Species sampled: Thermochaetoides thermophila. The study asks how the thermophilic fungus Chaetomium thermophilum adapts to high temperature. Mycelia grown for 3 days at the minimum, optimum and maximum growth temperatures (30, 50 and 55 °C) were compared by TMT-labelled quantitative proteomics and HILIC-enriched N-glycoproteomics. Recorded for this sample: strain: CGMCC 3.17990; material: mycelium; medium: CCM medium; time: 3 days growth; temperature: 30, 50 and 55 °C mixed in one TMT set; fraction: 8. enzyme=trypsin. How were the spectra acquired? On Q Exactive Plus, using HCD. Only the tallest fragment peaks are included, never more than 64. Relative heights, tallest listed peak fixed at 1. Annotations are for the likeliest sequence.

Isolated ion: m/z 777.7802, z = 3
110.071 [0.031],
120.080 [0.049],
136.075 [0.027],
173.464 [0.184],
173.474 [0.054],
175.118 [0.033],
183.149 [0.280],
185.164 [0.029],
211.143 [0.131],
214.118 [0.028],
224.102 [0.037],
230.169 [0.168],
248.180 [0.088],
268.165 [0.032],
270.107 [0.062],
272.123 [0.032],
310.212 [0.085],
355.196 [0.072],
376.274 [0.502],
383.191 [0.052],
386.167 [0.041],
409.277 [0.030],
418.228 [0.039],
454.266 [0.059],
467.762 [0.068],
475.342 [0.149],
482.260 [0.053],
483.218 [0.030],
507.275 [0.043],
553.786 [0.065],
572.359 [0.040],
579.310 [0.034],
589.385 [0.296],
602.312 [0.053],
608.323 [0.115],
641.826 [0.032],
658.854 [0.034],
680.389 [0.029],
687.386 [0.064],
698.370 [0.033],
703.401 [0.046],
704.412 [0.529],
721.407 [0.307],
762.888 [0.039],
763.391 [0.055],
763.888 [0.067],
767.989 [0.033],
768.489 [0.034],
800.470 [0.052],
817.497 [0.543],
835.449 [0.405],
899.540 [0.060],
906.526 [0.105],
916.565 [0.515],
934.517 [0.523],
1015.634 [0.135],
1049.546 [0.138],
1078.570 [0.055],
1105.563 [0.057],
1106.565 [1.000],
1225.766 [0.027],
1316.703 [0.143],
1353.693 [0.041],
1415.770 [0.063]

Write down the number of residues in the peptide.
Residues: 18.

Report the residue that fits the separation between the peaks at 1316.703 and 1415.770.
The distance between the peaks is 99.067, which fits the residue mass of valine (V), 99.068.

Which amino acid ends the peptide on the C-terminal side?
Lysine (K)

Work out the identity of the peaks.
ion	m/z
y1 +K(+229.16)	376.274
y2 +V	475.342
y3 +N	589.385
y4 +D	704.412
y5 +L	817.497
y6 +V	916.565
y7 +V	1015.634
y9 +PL	1225.766
b2 +(+229.16)-YN	507.275
b3 +T	608.323
b4 +I	721.407
b6 +GG	835.449
b7 +V	934.517
b8 +N(+0.98)	1049.546
b9 +G	1106.565
b11 +PL	1316.703
b12 +V	1415.770
y3-NH3	572.359
y4-NH3	687.386
y5-NH3	800.470
y6-NH3	899.540
b4-H2O	703.401
a7	906.526
a9	1078.570
internal-PL-CO	183.149
internal-PL	211.143
internal-NV	214.118
internal-GPL	268.165
internal-N(+0.98)GP	270.107
internal-GVN(+0.98)	272.123
internal-PLV	310.212
internal-N(+0.98)GPL	383.191
internal-PLVV	409.277
Y immonium	136.075
whole tag	230.169

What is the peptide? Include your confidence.
(+229.16)-YNTIGGVN(+0.98)GPLVVLDNVK(+229.16)
Estimated confidence: 99%
Lower-ranked matches: none found